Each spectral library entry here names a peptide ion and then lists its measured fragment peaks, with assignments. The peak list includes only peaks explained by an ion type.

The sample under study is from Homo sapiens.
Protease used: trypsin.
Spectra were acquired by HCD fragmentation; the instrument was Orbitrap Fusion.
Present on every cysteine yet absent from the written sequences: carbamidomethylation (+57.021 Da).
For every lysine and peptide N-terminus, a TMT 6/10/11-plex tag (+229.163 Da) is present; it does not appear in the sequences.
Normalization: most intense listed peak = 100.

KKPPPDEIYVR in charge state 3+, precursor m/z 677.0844
> 136.075 19 "imm. Y"
> 175.119 84 "y1"
> 230.170 100 "cleaved tag"
> 472.848 47 "b2(2+)"
> 521.372 16 "b3(2+)"
> 661.368 15 "y5-18"
> 679.378 40 "y5"
> 721.910 18 "y10(2+)"
> 740.463 39 "b7(2+)"
> 797.003 38 "b8(2+)"
> 878.533 41 "b9(2+)"
> 1085.564 60 "y9"
Estimated probability: 0.99

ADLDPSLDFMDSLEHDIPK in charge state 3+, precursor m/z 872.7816
> 110.071 13 "imm. H"
> 120.081 12 "imm. F"
> 230.170 11 "cleaved tag"
> 253.093 9 "HD internal"
> 263.102 2 "DF internal"
> 267.108 3 "EH internal"
> 301.207 3 "b1"
> 364.124 2 "EHD-18 internal"
> 366.177 4 "HDI internal"
> 376.275 13 "y1"
> 382.135 5 "EHD internal"
> 394.143 3 "DFM internal"
> 413.203 9 "LDPS internal"
> 416.234 14 "b2"
> 419.752 14 "y5(2+)"
> 473.328 100 "y2"
> 495.220 3 "LEHD internal"
> 529.318 6 "b3"
> 584.333 7 "y8(2+)"
> 586.413 27 "y3"
> 641.849 3 "y9(2+)"
> 644.345 79 "b4"
> 701.440 26 "y4"
> 780.901 4 "y11(2+)"
> 810.424 6 "b6-18"
> 828.429 11 "b6"
> 838.498 21 "y5"
> 866.777 5 "precursor-18(3+)"
> 913.517 2 "a7"
> 941.514 10 "b7"
> 949.531 3 "y6-18"
> 958.451 3 "b15(2+)"
> 967.542 12 "y6"
> 986.998 11 "y15(2+)"
> 1006.958 2 "b16-18(2+)"
> 1007.464 3 "b16-18(2+) iso1"
> 1015.964 21 "b16(2+)"
> 1056.541 35 "b8"
> 1072.505 5 "b17(2+)"
> 1080.624 2 "y7"
> 1167.659 4 "y8"
> 1203.612 10 "b9"
> 1282.683 4 "y9"
> 1334.649 3 "b10"
> 1449.678 8 "b11"
> 1518.699 3 "b12-18"
> 1536.705 4 "b12"
> 1649.793 2 "b13"
> 1778.841 7 "b14"
Estimated probability: 0.99

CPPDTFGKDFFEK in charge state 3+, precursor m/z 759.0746
> 120.081 5 "imm. F"
> 230.170 50 "cleaved tag"
> 310.139 3 "PPD internal"
> 362.205 30 "a1"
> 376.275 20 "y1"
> 390.200 63 "b1"
> 505.317 7 "y2"
> 629.343 8 "y12(3+)"
> 629.676 18 "y12(3+) iso1"
> 652.389 8 "y3"
> 699.334 18 "b4"
> 738.419 5 "y8(2+)"
> 738.884 8 "b9(2+)"
> 753.404 7 "precursor-17(3+)"
> 788.943 22 "y9(2+)"
> 789.443 27 "y9(2+) iso1"
> 799.456 21 "y4"
> 846.455 6 "y10(2+)"
> 894.985 10 "y11(2+)"
> 895.484 18 "y11(2+) iso1"
> 914.479 8 "y5"
> 934.500 4 "y12-18(2+)"
> 935.004 6 "y12-17(2+)"
> 943.510 57 "y12(2+)"
> 944.010 100 "y12(2+) iso1"
Estimated probability: 0.99